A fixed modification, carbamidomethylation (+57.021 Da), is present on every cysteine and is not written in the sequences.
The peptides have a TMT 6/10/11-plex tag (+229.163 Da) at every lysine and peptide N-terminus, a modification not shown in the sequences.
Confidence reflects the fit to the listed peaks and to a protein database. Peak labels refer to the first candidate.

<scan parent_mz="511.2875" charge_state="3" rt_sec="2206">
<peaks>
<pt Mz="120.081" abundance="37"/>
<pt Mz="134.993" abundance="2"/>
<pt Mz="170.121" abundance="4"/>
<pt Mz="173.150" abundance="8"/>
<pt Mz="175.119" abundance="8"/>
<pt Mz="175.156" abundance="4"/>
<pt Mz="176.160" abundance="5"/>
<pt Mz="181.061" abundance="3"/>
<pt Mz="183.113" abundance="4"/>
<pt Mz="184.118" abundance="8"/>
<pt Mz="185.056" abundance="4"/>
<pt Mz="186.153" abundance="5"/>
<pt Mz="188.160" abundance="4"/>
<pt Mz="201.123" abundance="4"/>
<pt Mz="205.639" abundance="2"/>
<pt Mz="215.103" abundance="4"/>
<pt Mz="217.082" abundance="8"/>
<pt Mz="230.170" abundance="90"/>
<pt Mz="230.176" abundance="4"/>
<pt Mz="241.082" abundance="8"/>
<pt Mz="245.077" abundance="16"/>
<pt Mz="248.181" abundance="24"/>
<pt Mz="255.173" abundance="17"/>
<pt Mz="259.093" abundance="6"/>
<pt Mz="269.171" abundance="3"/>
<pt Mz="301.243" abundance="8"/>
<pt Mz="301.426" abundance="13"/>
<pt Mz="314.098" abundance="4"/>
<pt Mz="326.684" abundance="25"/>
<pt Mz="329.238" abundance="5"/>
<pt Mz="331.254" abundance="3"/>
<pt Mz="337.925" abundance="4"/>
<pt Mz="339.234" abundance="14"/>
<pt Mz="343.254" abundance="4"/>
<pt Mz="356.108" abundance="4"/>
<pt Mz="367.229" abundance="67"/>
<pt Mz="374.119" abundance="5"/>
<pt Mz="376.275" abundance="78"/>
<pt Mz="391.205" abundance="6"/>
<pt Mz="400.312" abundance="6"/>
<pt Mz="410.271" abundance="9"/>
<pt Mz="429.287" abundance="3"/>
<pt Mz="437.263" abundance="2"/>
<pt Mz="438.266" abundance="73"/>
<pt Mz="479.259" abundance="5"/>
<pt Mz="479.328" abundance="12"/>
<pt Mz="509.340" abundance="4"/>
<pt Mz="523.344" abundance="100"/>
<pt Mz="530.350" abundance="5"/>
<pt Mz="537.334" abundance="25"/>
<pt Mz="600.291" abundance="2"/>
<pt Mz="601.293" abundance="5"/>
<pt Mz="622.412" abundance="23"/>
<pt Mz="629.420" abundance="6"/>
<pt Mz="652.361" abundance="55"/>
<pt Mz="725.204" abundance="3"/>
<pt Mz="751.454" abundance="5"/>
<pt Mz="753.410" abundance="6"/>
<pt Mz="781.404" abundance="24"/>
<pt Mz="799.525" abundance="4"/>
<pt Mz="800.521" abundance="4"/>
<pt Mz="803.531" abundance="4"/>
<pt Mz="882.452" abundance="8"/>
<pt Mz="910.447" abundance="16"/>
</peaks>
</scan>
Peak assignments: y1 = 376.275, y2 = 523.344, y3 = 622.412, y4 = 751.454, b1 = 367.229, b1++ = 184.118, b2 = 438.266, b3 = 537.334, b3++ = 269.171, b4 = 652.361, b4++ = 326.684, b5 = 781.404, b5++ = 391.205, b6 = 910.447, a1 = 339.234, a2 = 410.271, a3 = 509.340, a5 = 753.410, a6 = 882.452, internal VD = 215.103, internal DE-CO = 217.082, internal EE-H2O = 241.082, internal DE = 245.077, internal EE = 259.093, internal DEE-H2O = 356.108, internal DEE = 374.119, Imm-F = 120.081, tag ion = 230.170
Peptide candidates:
#1 HAVDEEVFK 99%
PTMs: only the fixed ones | Elemental formula: C64[13C]8H112N14[15N]2O20 | Explained intensity: 78% | Bonds covered: 8 of 8

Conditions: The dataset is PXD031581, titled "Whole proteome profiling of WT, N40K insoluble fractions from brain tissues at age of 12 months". The sample was sourced from Mus musculus. Conditions of this sample: run type: fraction series; material: hippocampus; time: 12 months of age; extract: RIPA-insoluble fraction (8 M urea, 2% SDS); tmt mix: wild type and N40K transgenic; fraction: 28. Enzymatic digestion was performed using trypsin. MS2 spectra: HCD, acquired on Q Exactive HF.